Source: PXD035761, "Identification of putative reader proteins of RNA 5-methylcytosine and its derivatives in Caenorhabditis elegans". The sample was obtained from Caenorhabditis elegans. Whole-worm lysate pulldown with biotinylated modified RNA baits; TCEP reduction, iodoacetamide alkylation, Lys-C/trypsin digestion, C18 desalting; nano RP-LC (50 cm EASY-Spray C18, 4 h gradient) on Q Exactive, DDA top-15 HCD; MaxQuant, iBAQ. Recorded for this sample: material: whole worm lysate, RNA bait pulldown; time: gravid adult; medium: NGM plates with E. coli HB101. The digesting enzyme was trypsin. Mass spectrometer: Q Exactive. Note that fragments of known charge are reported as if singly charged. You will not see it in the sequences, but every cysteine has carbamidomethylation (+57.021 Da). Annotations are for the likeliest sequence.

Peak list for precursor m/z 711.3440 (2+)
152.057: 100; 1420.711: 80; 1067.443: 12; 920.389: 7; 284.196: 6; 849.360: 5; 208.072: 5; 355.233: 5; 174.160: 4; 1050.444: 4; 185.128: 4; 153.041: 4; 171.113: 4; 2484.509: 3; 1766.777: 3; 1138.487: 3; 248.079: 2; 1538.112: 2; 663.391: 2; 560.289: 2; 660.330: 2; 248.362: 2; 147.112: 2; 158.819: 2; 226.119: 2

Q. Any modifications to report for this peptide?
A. Yes, modified as follows: deamidation on N9.

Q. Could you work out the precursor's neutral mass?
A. By the relation M = (m/z − 1.00728) × 2, M is 1420.673 Da.

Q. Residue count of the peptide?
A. 13 residues in total.

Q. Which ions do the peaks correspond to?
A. 147.11 (y1), 171.11 (b2), 284.20 (b3), 355.23 (b4), 920.39 (y8), 1067.44 (y9), 1138.49 (y10)

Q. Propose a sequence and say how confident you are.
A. AVIAFAVDN(deam)DEEK [very likely]

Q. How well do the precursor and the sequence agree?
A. The error is +0.9 ppm relative to the theoretical m/z of 711.3434.